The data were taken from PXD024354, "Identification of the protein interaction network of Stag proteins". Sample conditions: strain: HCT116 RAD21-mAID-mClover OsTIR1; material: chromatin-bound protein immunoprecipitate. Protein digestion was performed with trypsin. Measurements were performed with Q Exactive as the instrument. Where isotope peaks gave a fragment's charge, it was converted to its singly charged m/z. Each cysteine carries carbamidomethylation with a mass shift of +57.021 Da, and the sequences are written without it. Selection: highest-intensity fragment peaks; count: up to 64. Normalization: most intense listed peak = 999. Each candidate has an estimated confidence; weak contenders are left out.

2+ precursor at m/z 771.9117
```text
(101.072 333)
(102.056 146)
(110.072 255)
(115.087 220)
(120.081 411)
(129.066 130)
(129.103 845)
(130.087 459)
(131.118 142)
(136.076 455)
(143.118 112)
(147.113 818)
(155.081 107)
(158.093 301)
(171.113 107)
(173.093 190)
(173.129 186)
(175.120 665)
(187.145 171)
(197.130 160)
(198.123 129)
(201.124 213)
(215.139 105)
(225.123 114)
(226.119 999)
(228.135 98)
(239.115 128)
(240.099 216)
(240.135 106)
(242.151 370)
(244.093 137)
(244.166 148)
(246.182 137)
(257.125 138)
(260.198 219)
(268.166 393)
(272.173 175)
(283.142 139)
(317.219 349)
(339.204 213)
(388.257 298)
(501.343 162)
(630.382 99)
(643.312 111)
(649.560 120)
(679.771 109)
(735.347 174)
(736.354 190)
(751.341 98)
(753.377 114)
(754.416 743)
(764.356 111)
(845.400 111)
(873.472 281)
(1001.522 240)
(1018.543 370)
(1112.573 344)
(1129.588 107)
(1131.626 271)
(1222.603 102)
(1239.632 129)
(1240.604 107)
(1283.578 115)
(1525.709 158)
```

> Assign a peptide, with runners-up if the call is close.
{"ATIQQQDQELAGLK": "confident"}

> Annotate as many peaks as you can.
- y(1) +K, 147.113
- y(2) +L, 260.198
- y(3) +G, 317.219
- y(4) +A, 388.257
- y(5) +L, 501.343
- y(6) +E, 630.382
- y(8) +DQ, 873.472
- y(9) +Q, 1001.522
- y(10) +Q, 1129.588
- b(2) +AT, 173.093
- y(1)-H2O, 129.103
- y(1)-NH3, 130.087
- y(11)-H2O, 1239.632
- b(2)-H2O, 155.081
- b(3)-H2O, 268.166
- int(LAG), 242.151
- immonium Q, 101.072
- immonium E, 102.056

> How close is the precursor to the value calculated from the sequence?
The deviation from the calculated m/z of 771.9097 is +2.5 ppm.

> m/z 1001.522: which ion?
m/z 1001.522 = y(9); the last 9 residues (QDQELAGLK), charge 1+.